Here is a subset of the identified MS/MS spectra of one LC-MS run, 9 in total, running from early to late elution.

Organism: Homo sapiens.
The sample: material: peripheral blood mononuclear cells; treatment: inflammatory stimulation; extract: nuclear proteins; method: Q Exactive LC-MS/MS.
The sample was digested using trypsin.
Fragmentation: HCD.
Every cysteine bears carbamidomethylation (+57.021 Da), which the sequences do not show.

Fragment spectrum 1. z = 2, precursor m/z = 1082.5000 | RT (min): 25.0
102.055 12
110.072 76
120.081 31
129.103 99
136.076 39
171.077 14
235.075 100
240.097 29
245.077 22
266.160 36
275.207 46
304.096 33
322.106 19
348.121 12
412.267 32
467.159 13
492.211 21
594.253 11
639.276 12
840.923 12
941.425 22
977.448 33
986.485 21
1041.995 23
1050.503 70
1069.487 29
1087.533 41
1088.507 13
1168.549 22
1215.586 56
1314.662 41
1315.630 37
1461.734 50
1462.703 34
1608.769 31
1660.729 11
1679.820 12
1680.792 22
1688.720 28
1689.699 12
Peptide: M(ox)SSYAFFVQTCREEHKK
Confidence: 0.99
Also possible: none found
Matched intensity: 71%
Labelled peaks:
  102.055 E immonium
  110.072 H immonium
  120.081 F immonium
  129.103 y1-18
  136.076 Y immonium
  171.077 b2-64
  235.075 b2
  266.160 HK internal
  275.207 y2
  304.096 b3-18
  322.106 b3
  412.267 y3
  467.159 b4-18
  492.211 b5-64
  639.276 b6-64
  986.485 y7
  1050.503 precursor-64^2
  1087.533 y8
  1215.586 y9
  1314.662 y10
  1461.734 y11
  1608.769 y12
  1679.820 y13

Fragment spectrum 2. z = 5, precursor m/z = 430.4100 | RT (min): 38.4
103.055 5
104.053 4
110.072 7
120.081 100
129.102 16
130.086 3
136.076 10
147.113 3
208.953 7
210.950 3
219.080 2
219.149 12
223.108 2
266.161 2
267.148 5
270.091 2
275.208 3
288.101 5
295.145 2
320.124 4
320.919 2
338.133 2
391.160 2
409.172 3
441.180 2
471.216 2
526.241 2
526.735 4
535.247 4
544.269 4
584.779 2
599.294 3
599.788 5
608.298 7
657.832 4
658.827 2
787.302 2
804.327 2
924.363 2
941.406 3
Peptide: MSSYAFFVQTCREEHKK
Confidence: 0.85
Also possible: something unlisted, probability 0.15
Matched intensity: 76%
Labelled peaks:
  104.053 M immonium
  110.072 H immonium
  120.081 F immonium
  129.102 y1-18
  130.086 y1-17
  136.076 Y immonium
  147.113 y1
  219.080 b2
  266.161 HK internal
  267.148 FF-28 internal
  275.208 y2
  288.101 b3-18
  295.145 FF internal
  320.124 SSY-18 internal
  338.133 SSY internal
  409.172 SSYA internal
  544.269 y8^2
  599.294 y9-18^2
  599.788 y9-17^2
  608.298 y9^2
  657.832 y10^2

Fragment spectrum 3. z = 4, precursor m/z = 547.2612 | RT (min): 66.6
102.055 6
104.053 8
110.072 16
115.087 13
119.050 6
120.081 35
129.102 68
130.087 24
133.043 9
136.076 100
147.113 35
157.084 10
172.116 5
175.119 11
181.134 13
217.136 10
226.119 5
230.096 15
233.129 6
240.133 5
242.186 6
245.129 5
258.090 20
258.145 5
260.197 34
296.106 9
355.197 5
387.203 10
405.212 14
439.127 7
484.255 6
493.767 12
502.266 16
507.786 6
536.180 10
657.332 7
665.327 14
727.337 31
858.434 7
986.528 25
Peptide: KEFPYPCYDPATREGDLK
Confidence: 0.90
Also possible: none found
Matched intensity: 74%
Protein's organism: Homo sapiens
Labelled peaks:
  102.055 E immonium
  120.081 F immonium
  129.102 y1-18
  130.087 y1-17
  133.043 C(cam) immonium
  136.076 Y immonium
  147.113 y1
  230.096 PC-28 internal
  240.133 b2-18
  242.186 y2-18
  245.129 FP internal
  258.090 PC internal
  258.145 b2
  260.197 y2
  387.203 b3-18
  405.212 b3
  439.127 CYD internal
  484.255 b4-18
  493.767 y9^2
  502.266 b4
  536.180 PCYD internal
  665.327 b5
  986.528 y9

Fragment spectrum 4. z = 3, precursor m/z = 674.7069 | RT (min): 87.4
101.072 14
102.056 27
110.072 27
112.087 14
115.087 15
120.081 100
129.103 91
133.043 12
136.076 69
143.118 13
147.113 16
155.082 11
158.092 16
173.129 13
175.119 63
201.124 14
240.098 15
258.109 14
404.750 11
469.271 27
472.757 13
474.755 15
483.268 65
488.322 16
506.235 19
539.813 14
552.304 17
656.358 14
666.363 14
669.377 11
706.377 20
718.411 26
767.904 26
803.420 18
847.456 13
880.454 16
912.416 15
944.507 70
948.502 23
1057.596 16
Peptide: RRQQPGIELPETELSLR
Confidence: 0.90
Also possible: none found
Matched intensity: 49%
Protein's organism: Homo sapiens
Labelled peaks:
  101.072 Q immonium
  102.056 E immonium
  112.087 R-17 immonium
  155.082 PG internal
  158.092 y1-17
  173.129 LS-28 internal
  175.119 y1
  201.124 LS internal
  472.757 y8^2
  474.755 b8-17^2
  483.268 b8^2
  488.322 y4
  539.813 b9^2
  552.304 b4-17
  706.377 b6-17
  718.411 y6
  767.904 b13^2
  847.456 y7
  944.507 y8
  948.502 b8-17
  1057.596 y9

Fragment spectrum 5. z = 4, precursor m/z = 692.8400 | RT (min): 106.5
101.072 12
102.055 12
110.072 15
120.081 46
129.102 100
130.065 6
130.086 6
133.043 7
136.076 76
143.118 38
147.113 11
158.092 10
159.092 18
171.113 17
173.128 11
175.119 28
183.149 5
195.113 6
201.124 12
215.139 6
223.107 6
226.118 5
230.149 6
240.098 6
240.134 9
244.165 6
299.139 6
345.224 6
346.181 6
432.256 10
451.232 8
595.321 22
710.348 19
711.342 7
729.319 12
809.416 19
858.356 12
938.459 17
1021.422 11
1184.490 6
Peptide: AVTKDEDEWKELEQKEVDYSGLR isolated at M+1
Confidence: 0.85
Also possible: AVTKDEDEWKELEQ(deam)KEVDYSGLR, probability 0.05
Matched intensity: 53%
Protein's organism: Homo sapiens
Labelled peaks, assuming the first:
  101.072 Q immonium
  102.055 E immonium
  136.076 Y immonium
  143.118 a2
  158.092 y1-17
  159.092 W immonium
  171.113 b2
  173.128 VT-28 internal
  175.119 y1
  201.124 VT internal
  230.149 TK internal
  244.165 a3
  345.224 y3
  432.256 y4
  595.321 y5
  710.348 y6
  809.416 y7
  938.459 y8

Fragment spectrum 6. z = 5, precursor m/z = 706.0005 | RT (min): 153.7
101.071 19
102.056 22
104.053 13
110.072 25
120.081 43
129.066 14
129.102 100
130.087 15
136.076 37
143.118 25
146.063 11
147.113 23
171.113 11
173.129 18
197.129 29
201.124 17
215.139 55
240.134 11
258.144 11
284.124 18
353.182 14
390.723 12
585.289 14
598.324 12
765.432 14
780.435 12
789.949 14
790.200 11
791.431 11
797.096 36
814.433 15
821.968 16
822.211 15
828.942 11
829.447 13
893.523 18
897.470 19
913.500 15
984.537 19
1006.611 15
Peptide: EIQTAVRLLLPGELAKHAVSEGTKAVTKYTSSK
Confidence: 0.90
Also possible: none found
Matched intensity: 75%
Labelled peaks:
  101.071 Q immonium
  102.056 a1
  110.072 H immonium
  129.102 y1-18
  130.087 y1-17
  136.076 Y immonium
  143.118 AV-28 internal
  147.113 y1
  171.113 AV internal
  173.129 VT-28 internal
  201.124 VT internal
  215.139 a2
  240.134 AVS-18 internal
  258.144 AVS internal
  284.124 PGE internal
  353.182 b3-18
  390.723 b7-18^2
  585.289 y5
  780.435 b7-18
  797.096 y23^3
  814.433 y7
  828.942 y16^2
  829.447 y16^2+i
  893.523 b8-18
  897.470 y17^2
  913.500 y8
  984.537 y9
  1006.611 b9-18

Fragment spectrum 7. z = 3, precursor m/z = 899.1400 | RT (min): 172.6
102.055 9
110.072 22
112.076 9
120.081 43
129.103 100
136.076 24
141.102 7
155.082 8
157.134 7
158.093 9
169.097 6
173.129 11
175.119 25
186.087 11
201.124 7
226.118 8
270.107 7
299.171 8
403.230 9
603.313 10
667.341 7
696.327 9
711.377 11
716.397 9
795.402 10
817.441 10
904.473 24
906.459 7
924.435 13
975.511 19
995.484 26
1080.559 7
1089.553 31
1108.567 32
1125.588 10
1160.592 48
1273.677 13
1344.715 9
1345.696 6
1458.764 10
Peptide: KGGPSPGDVEAIKNAIANASTLAEVER isolated at M+1
Confidence: 0.90
Also possible: none found
Matched intensity: 61%
Protein's organism: Homo sapiens
Labelled peaks:
  102.055 E immonium
  155.082 GP internal
  158.093 y1-17
  169.097 b2-17
  175.119 y1
  186.087 NA internal
  226.118 b3-17
  270.107 PGD internal
  299.171 NAI internal
  403.230 y3
  603.313 y5
  667.341 b14-17^2
  696.327 b8
  711.377 b15^2
  716.397 y6
  795.402 b9
  817.441 y7
  904.473 y8
  924.435 b10
  975.511 y9
  995.484 b11
  1089.553 y10
  1108.567 b12
  1125.588 y22-18^2
  1160.592 y11
  1273.677 y12
  1344.715 y13
  1458.764 y14

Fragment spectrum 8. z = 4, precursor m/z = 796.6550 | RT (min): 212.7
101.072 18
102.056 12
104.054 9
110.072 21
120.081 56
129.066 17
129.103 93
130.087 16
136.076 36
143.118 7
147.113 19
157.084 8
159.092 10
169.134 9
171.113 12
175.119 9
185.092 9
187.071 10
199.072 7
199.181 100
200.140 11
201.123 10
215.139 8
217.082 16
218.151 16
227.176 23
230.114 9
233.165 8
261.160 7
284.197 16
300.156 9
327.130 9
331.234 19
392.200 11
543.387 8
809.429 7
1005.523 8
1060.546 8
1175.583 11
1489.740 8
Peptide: IIGATDSSGELMFLMKWKDSDEADLVLAK
Confidence: 0.90
Also possible: none found
Matched intensity: 81%
Protein's organism: Homo sapiens
Labelled peaks:
  101.072 GA-28 internal
  102.056 E immonium
  104.054 M immonium
  120.081 F immonium
  129.066 GA internal
  129.103 y1-18
  130.087 y1-17
  143.118 IG-28 internal
  147.113 y1
  159.092 W immonium
  171.113 IG internal
  187.071 GE internal
  199.072 TD-18 internal
  199.181 a2
  200.140 y2-18
  201.123 y2-17
  217.082 TD internal
  218.151 y2
  227.176 b2
  230.114 GAT internal
  233.165 FL-28 internal
  261.160 FL internal
  284.197 b3
  300.156 GEL internal
  331.234 y3
  392.200 LMF internal
  543.387 y5
  809.429 y14^2
  1060.546 y10

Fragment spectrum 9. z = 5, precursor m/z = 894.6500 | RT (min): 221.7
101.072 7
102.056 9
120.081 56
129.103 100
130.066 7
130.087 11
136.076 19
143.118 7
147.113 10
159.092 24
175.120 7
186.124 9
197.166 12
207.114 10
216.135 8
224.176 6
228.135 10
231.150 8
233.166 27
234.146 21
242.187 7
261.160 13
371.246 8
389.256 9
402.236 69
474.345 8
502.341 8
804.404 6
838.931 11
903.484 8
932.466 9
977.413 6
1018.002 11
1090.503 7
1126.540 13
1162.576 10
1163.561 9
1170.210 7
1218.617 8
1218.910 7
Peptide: KLFIGGLSFETTEESLRNYYEQWGKLTDCVVMRDPASK isolated at M+1
Confidence: 0.85
Also possible: something unlisted, probability 0.15
Matched intensity: 78%
Protein's organism: Homo sapiens
Labelled peaks:
  101.072 Q immonium
  102.056 E immonium
  120.081 F immonium
  129.103 y1-18
  130.087 y1-17
  136.076 Y immonium
  147.113 y1
  159.092 W immonium
  186.124 b3-18^2
  216.135 y2-18
  224.176 b2-18
  228.135 IGG internal
  233.166 LF-28 internal
  234.146 y2
  242.187 b2
  261.160 LF internal
  371.246 b3-18
  389.256 b3
  402.236 y4
  474.345 a4
  502.341 b4
  804.404 y7
  838.931 y15^2
  1162.576 y10